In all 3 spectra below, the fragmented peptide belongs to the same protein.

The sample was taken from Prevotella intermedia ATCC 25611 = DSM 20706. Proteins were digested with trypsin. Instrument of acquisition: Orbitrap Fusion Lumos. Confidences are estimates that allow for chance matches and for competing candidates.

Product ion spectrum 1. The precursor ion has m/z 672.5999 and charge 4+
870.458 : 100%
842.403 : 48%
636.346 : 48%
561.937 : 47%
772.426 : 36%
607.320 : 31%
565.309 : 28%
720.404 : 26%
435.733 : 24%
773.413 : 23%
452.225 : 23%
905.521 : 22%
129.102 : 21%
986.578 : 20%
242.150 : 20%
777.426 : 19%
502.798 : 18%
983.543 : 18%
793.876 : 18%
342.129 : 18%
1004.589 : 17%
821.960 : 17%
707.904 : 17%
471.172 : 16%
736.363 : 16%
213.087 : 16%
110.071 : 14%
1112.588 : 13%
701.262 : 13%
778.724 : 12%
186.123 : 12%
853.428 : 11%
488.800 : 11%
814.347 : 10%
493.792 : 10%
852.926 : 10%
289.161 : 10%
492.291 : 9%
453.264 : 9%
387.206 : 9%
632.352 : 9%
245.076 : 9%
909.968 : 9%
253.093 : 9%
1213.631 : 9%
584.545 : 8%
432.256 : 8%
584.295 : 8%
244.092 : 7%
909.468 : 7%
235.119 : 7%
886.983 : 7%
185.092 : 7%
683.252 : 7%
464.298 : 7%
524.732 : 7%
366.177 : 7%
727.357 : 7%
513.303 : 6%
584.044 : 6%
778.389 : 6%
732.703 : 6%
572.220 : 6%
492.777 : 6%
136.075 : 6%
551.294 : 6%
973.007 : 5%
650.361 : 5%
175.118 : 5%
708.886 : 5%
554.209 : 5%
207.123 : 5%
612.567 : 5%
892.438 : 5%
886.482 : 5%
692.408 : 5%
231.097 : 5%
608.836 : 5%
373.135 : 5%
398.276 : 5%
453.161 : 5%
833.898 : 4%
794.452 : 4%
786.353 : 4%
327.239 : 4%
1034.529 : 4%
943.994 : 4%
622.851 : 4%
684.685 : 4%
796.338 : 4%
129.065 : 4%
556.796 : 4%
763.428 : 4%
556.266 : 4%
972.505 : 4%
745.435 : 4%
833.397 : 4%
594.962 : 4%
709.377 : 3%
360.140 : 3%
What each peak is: 175.118 -> y1, 289.161 -> y3, 452.225 -> y4, 565.309 -> y5, 636.346 -> y6, 387.206 -> y7^2+, 870.458 -> y8, 435.733 -> y8^2+, 983.543 -> y9, 1112.588 -> y10, 556.796 -> y10^2+, 1213.631 -> y11, 736.363 -> y13^2+, 793.876 -> y14^2+, 842.403 -> y15^2+, 561.937 -> y15^3+, 594.962 -> y16^3+, 732.703 -> y20^3+, 778.389 -> y21^3+, 129.065 -> b2, 242.150 -> b3, 492.291 -> b5, 607.320 -> b6, 720.404 -> b7, 777.426 -> b8, 905.521 -> b9, 453.264 -> b9^2+, 1004.589 -> b10, 502.798 -> b10^2+, 608.836 -> b12^2+, 852.926 -> b16^2+, 909.468 -> b17^2+, 684.685 -> b19^3+, 853.428 -> y8-17, 727.357 -> y13-18^2+, 833.397 -> y15-18^2+, 986.578 -> b10-18, 493.792 -> b10-18^2+, 464.298 -> a5, 692.408 -> a7, 185.092 -> internal PD-28, 186.123 -> internal GK, 207.123 -> internal PH-28, 213.087 -> internal PD, 231.097 -> internal ET, 235.119 -> internal PH, 245.076 -> internal DE, 253.093 -> internal HD, 342.129 -> internal PDE, 360.140 -> internal EET, 366.177 -> internal LHD, 398.276 -> internal IGKV, 471.172 -> internal PDEE, 572.220 -> internal PDEET, 701.262 -> internal PDEETE, 110.071 -> imm(H), 136.075 -> imm(Y), 778.724 -> y21^3+ iso1, 833.898 -> y15-18^2+ iso1, 909.968 -> b17^2+ iso1
Top hit: AGLLHDIGKVPDEETELPHALYGGR
Certainty: very high, 99%
Lower-ranked matches: none in contention

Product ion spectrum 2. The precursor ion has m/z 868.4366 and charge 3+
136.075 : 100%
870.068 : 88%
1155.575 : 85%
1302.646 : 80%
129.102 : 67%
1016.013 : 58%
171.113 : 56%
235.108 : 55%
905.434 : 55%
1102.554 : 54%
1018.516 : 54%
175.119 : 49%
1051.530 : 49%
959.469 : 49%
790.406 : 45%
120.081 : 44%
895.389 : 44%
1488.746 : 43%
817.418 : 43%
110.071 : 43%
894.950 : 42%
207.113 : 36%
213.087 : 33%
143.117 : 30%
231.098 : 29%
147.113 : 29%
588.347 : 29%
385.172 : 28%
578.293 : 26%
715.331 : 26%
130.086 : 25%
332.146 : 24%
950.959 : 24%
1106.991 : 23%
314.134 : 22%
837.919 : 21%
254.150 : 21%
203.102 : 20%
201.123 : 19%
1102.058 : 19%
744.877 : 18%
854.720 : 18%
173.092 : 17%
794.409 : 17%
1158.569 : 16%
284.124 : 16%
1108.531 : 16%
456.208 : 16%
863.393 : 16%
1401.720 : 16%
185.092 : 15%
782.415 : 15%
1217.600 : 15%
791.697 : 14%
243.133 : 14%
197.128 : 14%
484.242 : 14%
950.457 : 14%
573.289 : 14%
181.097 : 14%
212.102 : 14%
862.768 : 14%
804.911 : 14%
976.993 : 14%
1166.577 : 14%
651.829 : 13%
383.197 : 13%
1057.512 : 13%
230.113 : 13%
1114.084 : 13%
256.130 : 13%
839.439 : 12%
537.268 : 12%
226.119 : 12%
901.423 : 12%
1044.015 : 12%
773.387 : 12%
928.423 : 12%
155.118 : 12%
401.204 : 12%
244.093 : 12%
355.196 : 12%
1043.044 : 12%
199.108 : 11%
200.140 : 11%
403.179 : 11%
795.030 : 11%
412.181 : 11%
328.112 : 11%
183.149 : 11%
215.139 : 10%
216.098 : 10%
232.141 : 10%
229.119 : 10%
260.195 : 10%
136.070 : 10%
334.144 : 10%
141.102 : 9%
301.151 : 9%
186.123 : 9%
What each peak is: 175.119 -> y1, 232.141 -> y2, 588.347 -> y5, 790.406 -> y7, 905.434 -> y8, 1018.516 -> y9, 1155.575 -> y10, 578.293 -> y10^2+, 1302.646 -> y11, 651.829 -> y11^2+, 1401.720 -> y12, 1488.746 -> y13, 744.877 -> y13^2+, 794.409 -> y14^2+, 837.919 -> y15^2+, 894.950 -> y16^2+, 959.469 -> y17^2+, 1016.013 -> y18^2+, 1051.530 -> y19^2+, 1102.058 -> y20^2+, 1166.577 -> y21^2+, 171.113 -> b2, 401.204 -> b4, 573.289 -> b6, 950.457 -> y17-18^2+, 254.150 -> b3-18, 383.197 -> b4-18, 484.242 -> b5-18, 143.117 -> a2, 862.768 -> precursor-17^3+, 173.092 -> internal AT, 186.123 -> internal KG, 201.123 -> internal ID-28, 203.102 -> internal TE-28, 213.087 -> internal TE-18, 215.139 -> internal IE-28, 216.098 -> internal EN-28, 229.119 -> internal ID, 231.098 -> internal TE, 243.133 -> internal IE, 244.093 -> internal EN, 301.151 -> internal NSV, 314.134 -> internal TET-18, 332.146 -> internal TET, 110.071 -> imm(H), 120.081 -> imm(F), 950.959 -> y17-18^2+ iso1
Top hit: VATETAIENSVSVFHIDSDEVKGR
Certainty: very high, 99%
Lower-ranked matches: none in contention

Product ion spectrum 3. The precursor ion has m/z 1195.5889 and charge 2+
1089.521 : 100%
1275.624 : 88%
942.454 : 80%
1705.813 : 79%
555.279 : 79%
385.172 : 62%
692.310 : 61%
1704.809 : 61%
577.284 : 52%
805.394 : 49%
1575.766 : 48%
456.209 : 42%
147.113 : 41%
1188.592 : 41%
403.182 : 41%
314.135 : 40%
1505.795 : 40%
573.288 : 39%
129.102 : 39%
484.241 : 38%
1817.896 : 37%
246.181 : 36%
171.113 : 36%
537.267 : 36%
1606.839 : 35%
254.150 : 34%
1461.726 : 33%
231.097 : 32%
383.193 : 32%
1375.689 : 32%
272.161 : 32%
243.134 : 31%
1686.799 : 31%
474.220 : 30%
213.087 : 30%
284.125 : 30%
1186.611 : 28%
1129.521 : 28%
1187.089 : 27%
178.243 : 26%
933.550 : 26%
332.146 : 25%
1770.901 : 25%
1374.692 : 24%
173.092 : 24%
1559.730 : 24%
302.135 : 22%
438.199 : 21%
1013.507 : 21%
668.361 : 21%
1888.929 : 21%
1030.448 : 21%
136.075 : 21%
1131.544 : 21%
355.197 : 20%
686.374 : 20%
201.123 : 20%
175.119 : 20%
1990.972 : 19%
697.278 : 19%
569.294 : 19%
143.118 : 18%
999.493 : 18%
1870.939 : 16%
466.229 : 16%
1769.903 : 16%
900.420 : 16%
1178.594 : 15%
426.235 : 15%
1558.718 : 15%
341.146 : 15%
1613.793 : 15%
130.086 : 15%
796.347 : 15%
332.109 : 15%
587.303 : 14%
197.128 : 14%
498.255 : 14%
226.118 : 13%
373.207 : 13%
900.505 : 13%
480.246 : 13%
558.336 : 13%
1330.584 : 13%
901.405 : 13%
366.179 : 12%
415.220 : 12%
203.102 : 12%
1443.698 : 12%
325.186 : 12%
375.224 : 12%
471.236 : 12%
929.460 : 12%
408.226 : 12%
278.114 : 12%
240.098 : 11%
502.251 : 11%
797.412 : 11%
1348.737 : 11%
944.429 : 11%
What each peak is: 147.113 -> y1, 246.181 -> y2, 375.224 -> y3, 577.284 -> y5, 692.310 -> y6, 805.394 -> y7, 942.454 -> y8, 1089.521 -> y9, 1188.592 -> y10, 1275.624 -> y11, 1374.692 -> y12, 1461.726 -> y13, 1575.766 -> y14, 1704.809 -> y15, 1817.896 -> y16, 1888.929 -> y17, 171.113 -> b2, 272.161 -> b3, 502.251 -> b5, 573.288 -> b6, 686.374 -> b7, 929.460 -> b9, 129.102 -> y1-18, 130.086 -> y1-17, 1686.799 -> y15-18, 254.150 -> b3-18, 383.193 -> b4-18, 484.241 -> b5-18, 555.279 -> b6-18, 668.361 -> b7-18, 797.412 -> b8-18, 143.118 -> a2, 173.092 -> internal AT, 203.102 -> internal TE-28, 213.087 -> internal TE-18, 231.097 -> internal TE, 243.134 -> internal IE, 284.125 -> internal ATE-18, 302.135 -> internal ATE, 314.135 -> internal TET-18, 332.109 -> internal SDE, 332.146 -> internal TET, 366.179 -> internal HID, 373.207 -> internal SVSV, 403.182 -> internal ATET, 415.220 -> internal ETAI, 471.236 -> internal SVFH, 1375.689 -> y12 iso1, 1705.813 -> y15 iso1
Top hit: VATETAIENSVSVFHIDSDEVK
Certainty: very high, 99%
Lower-ranked matches: none in contention
Apparently also in the isolation window: DKNYTYTGTDAIDEIIFQKR [z=2] - 175.119 -> y1, 933.550 -> y7, 1505.795 -> y13, 1606.839 -> y14, 1769.903 -> y15

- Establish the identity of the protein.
  Ribonuclease Y (rny, A0A2M8TSH2).

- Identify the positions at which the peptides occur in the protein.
  VATETAIENSVSVFHIDSDEVK (193-214), VATETAIENSVSVFHIDSDEVKGR (193-216), AGLLHDIGKVPDEETELPHALYGGR (356-380).

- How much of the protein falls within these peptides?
  In residues: 49 of 512, or 10%.